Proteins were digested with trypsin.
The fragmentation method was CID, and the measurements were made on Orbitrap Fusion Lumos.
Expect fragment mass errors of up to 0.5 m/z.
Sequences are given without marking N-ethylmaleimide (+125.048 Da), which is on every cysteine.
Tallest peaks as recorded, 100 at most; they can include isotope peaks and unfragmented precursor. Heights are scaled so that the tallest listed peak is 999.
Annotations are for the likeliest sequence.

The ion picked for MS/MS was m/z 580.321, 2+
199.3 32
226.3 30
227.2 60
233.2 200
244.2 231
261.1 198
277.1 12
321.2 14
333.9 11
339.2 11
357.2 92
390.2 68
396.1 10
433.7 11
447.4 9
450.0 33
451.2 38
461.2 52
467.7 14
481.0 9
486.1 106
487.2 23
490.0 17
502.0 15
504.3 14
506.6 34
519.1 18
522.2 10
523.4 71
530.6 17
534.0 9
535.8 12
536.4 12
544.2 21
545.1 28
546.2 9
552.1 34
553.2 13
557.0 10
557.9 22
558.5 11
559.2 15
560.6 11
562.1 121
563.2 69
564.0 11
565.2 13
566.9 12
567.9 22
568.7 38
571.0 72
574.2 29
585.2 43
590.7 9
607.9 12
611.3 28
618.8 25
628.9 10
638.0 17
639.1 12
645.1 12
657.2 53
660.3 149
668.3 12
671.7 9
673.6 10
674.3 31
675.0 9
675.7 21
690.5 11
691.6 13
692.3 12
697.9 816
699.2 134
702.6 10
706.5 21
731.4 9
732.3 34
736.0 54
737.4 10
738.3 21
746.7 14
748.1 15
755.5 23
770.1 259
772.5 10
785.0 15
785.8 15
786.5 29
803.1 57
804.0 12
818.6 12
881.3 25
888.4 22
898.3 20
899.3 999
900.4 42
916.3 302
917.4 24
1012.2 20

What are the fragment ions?
233.2: a2
244.2: y2
261.1: b2
357.2: y3
390.2: b3
461.2: b4
486.1: y4
487.2: y4 M+1
585.2: y5
657.2: b6-NH3
674.3: b6
699.2: y6
770.1: y7
881.3: y8-H2O
888.4: a8
899.3: y8
900.4: y8 M+1
916.3: b8
917.4: b8 M+1

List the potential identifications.
1. FLEANVEIPK [0.99]

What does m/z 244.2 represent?
The ion y2 gives the peak at m/z 244.2; it corresponds to the last 2 residues (PK), charge 1+.

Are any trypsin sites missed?
None were missed.